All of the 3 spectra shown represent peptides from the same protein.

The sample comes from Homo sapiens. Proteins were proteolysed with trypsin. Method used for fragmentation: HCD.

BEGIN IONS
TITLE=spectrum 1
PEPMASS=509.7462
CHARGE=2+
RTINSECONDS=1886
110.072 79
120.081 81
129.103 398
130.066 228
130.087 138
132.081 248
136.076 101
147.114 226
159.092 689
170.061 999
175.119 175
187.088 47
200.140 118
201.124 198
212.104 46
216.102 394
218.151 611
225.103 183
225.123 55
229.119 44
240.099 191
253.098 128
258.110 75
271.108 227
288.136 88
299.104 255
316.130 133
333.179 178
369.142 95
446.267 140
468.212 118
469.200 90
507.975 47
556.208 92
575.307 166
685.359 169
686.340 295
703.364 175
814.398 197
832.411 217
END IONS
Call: WEQELN[+0.9840]AK
Estimated confidence: confident
Assigned peaks:
| m/z | ion |
|---|---|
| 147.11 | y(1) |
| 218.15 | y(2) |
| 333.18 | y(3) |
| 446.27 | y(4) |
| 575.31 | y(5) |
| 703.36 | y(6) |
| 832.41 | y(7) |
| 316.13 | b(2) |
| 129.10 | y(1)-H2O |
| 130.09 | y(1)-NH3 |
| 200.14 | y(2)-H2O |
| 201.12 | y(2)-NH3 |
| 685.36 | y(6)-H2O |
| 686.34 | y(6)-NH3 |
| 814.40 | y(7)-H2O |
| 556.21 | b(4)-NH3 |
| 288.14 | a(2) |
| 229.12 | internal LN[+0.9840] |
| 240.10 | internal EQ-H2O |
| 258.11 | internal EQ |
| 159.09 | W immonium |

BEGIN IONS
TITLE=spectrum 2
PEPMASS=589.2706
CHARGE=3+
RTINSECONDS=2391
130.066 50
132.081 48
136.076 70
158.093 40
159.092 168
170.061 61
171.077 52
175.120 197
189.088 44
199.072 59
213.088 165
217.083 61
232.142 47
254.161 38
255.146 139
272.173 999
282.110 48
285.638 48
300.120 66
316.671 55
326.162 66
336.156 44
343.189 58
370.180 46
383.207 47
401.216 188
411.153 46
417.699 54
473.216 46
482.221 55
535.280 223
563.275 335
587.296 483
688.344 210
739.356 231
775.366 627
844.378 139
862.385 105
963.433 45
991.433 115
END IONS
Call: WRGYPDSESTWEPR
Estimated confidence: confident
Assigned peaks:
| m/z | ion |
|---|---|
| 175.12 | y(1) |
| 272.17 | y(2) |
| 401.22 | y(3) |
| 587.30 | y(4) |
| 688.34 | y(5) |
| 343.19 | b(2) |
| 563.28 | b(4) |
| 862.39 | b(7) |
| 991.43 | b(8) |
| 158.09 | y(1)-NH3 |
| 254.16 | y(2)-H2O |
| 255.15 | y(2)-NH3 |
| 383.21 | y(3)-H2O |
| 285.64 | y(4)-NH3^2 |
| 326.16 | b(2)-NH3 |
| 844.38 | b(7)-H2O |
| 535.28 | a(4) |
| 963.43 | a(8) |
| 171.08 | internal ST-H2O |
| 189.09 | internal ST |
| 199.07 | internal SE-H2O |
| 213.09 | internal PD |
| 217.08 | internal SE |
| 282.11 | internal PDS-H2O |
| 300.12 | internal PDS |
| 136.08 | Y immonium |
| 159.09 | W immonium |

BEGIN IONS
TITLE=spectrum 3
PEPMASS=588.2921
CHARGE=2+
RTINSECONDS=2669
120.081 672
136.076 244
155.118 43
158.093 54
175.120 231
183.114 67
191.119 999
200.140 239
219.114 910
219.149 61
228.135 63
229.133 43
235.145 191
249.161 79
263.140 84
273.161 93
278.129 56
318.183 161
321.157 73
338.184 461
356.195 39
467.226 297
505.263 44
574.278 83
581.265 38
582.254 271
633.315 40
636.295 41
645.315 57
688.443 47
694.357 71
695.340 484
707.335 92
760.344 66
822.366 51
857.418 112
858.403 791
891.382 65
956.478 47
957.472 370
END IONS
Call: AFVYIN[+0.9840]EYR
Estimated confidence: confident
Assigned peaks:
| m/z | ion |
|---|---|
| 175.12 | y(1) |
| 338.18 | y(2) |
| 467.23 | y(3) |
| 582.25 | y(4) |
| 695.34 | y(5) |
| 858.40 | y(6) |
| 957.47 | y(7) |
| 219.11 | b(2) |
| 318.18 | b(3) |
| 158.09 | y(1)-NH3 |
| 321.16 | y(2)-NH3 |
| 191.12 | a(2) |
| 235.15 | internal VY-CO |
| 263.14 | internal VY |
| 120.08 | F immonium |
| 136.08 | Y immonium |

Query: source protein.
Histone-lysine N-methyltransferase SUV39H1 (SUV39H1, O43463).

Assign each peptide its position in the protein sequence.
WRGYPDSESTWEPR (64-77), WEQELNAK (131-138), AFVYINEYR (159-167).

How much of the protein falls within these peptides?
31/412 residues (8%).